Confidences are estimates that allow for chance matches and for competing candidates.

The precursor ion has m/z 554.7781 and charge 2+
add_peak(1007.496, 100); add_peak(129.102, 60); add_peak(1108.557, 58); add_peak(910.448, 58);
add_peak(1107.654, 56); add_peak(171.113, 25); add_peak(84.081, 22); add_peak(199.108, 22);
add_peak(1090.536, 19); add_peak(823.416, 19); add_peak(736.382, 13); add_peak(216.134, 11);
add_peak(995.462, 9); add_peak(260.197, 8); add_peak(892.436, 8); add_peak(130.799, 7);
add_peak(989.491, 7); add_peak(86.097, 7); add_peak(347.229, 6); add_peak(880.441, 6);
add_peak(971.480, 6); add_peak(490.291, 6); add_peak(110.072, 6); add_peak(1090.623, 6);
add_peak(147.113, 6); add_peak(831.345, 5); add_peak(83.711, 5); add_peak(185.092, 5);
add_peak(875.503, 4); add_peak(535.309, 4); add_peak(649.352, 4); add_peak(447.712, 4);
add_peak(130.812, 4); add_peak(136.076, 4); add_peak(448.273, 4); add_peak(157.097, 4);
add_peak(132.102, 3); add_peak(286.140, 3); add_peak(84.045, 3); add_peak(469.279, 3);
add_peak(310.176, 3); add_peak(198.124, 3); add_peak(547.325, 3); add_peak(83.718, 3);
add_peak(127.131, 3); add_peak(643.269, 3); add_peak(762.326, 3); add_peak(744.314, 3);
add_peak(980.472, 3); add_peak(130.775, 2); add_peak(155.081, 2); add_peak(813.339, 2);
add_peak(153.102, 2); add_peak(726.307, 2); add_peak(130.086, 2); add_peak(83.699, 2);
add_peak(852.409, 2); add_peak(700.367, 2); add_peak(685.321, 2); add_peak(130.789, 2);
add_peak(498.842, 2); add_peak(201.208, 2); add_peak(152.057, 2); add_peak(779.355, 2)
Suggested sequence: TPSSSNSTSKL - near certain
Mods: none | Formula: C44H77N13O20 | Mass error: +0.8 ppm | Intensity explained: 52% | Bonds covered: 10 of 10 | From protein: Phosphatidylinositol-binding clathrin assembly protein (PICALM, Q13492) | Residues: 379-389 | Species: Homo sapiens
Peak annotations:
ion	m/z
immonium K-NH3	84.08
immonium L/I	86.10
y1	132.10
internal PS-CO	157.10
a2	171.11
internal PS	185.09
internal SK-H2O	198.12
b2	199.11
internal SK	216.13
y2	260.20
b3	286.14
y3	347.23
y4	448.27
y5	535.31
b7-H2O	643.27
y6	649.35
y7	736.38
b8-H2O	744.31
b8	762.33
y8	823.42
b9-H2O	831.35
y9-H2O	892.44
y9	910.45
y10-H2O	989.49
y10	1007.50

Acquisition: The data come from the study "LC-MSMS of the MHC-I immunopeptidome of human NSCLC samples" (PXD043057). Species of origin: Homo sapiens. Conditions of this sample: material: lung tumor tissue; clinical group: non-small cell lung carcinoma; extract: MHC class I immunoprecipitation (W6/32), eluted peptides. The analysis was done without digesting the sample with a protease. Spectra from orbitrap.